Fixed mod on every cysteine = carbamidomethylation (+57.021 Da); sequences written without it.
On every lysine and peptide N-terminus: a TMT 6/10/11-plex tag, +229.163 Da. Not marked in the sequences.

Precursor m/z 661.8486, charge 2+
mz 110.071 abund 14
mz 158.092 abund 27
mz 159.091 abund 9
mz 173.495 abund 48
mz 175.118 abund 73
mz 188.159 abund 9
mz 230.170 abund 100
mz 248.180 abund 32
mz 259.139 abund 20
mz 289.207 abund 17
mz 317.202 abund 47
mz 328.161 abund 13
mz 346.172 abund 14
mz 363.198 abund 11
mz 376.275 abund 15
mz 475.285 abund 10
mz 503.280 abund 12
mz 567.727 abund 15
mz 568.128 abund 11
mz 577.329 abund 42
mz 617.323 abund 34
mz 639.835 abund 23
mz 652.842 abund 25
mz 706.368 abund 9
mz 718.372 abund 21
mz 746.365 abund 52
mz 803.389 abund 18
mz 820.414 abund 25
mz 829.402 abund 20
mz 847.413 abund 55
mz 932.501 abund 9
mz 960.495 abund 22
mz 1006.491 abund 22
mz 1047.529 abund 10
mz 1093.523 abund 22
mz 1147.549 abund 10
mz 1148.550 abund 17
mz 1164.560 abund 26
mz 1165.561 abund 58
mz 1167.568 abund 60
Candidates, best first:
1. SWNETLSTR | 99%
Elemental formula: C54[13C]4H92N15[15N]O19
Precursor mass error: -0.2 ppm
Bond coverage: 8 of 8
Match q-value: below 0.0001
Order not fixed by the main ion series: none
Annotated peaks: y1-NH3 = 158.092, immonium W = 159.091, y1 = 175.118, whole tag = 230.170, y2-NH3 = 259.139, a1 = 289.207, b1 = 317.202, y3-NH3 = 346.172, y3 = 363.198, a2 = 475.285, b2 = 503.280, y5 = 577.329, b3 = 617.323, parent-H2O++ = 652.842, y6 = 706.368, a4 = 718.372, b4 = 746.365, y7-NH3 = 803.389, y7 = 820.414, b5-H2O = 829.402, b5 = 847.413, a6 = 932.501, b6 = 960.495, y8 = 1006.491, b7 = 1047.529

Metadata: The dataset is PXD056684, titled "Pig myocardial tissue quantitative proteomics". Derived from Sus scrofa domesticus. Digestion: trypsin. Spectra from Orbitrap Fusion, fragmentation method HCD.